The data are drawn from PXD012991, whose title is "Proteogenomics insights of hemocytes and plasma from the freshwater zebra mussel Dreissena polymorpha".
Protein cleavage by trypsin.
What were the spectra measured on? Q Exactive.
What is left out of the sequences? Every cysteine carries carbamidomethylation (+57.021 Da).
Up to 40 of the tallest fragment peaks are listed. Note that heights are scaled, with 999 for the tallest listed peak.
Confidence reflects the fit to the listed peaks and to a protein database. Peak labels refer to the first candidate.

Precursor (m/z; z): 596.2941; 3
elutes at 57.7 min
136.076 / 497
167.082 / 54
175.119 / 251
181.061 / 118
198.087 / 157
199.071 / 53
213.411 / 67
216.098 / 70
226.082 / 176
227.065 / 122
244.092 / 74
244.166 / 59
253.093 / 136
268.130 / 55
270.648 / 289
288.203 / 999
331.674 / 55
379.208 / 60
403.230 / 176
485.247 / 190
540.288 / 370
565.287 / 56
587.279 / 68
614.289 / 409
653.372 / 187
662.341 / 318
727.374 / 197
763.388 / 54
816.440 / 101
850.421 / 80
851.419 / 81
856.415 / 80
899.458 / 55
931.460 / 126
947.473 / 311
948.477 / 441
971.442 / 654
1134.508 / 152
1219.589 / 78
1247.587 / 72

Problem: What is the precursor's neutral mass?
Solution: A neutral mass of 1785.860 Da follows from (m/z − 1.00728) × 3.

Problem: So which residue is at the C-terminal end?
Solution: Arginine (R)

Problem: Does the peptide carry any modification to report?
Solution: The answer is no.

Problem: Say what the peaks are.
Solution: y1 +R at 175.119, y2 +I at 288.203, y3 +D at 403.230, y4 +H at 540.288, y4++ at 270.648, y5 +L at 653.372, y6 +Y at 816.440, y7 +D at 931.460, b4 at 485.247, b5 +E at 614.289, b6 +L at 727.374, b7 +E at 856.415, b8 +D at 971.442, b9 +Y at 1134.508, b10 +L at 1247.587, a10 at 1219.589, int(HD) at 253.093, imm(Y) at 136.076

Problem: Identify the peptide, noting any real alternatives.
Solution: VRNDELEDYLHDIR (confidence 99%)